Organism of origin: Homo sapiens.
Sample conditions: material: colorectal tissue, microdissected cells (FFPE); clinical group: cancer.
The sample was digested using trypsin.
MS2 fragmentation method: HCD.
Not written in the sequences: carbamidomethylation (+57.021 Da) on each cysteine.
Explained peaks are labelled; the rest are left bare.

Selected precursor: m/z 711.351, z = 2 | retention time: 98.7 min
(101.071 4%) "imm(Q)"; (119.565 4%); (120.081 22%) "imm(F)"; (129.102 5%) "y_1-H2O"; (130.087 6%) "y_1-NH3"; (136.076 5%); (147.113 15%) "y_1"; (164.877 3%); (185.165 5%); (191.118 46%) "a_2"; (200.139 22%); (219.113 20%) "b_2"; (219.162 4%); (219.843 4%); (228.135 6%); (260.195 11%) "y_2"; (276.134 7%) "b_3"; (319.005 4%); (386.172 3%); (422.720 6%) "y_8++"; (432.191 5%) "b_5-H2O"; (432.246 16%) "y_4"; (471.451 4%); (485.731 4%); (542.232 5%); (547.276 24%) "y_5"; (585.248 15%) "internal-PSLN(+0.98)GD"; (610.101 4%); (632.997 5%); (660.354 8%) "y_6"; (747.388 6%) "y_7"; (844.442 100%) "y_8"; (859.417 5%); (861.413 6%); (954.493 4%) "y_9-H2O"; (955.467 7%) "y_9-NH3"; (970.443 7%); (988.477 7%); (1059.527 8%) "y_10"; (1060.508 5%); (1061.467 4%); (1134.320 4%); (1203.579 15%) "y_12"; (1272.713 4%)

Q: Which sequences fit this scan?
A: AFGSSQPSLN(+0.98)GDIK (confident)

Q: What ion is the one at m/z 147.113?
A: For m/z 147.113, the assignment is y_1: the last residue (K), charge 1+.

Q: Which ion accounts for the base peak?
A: Identity of m/z 844.442: y_8 - the last 8 residues (PSLNGDIK), charge 1+.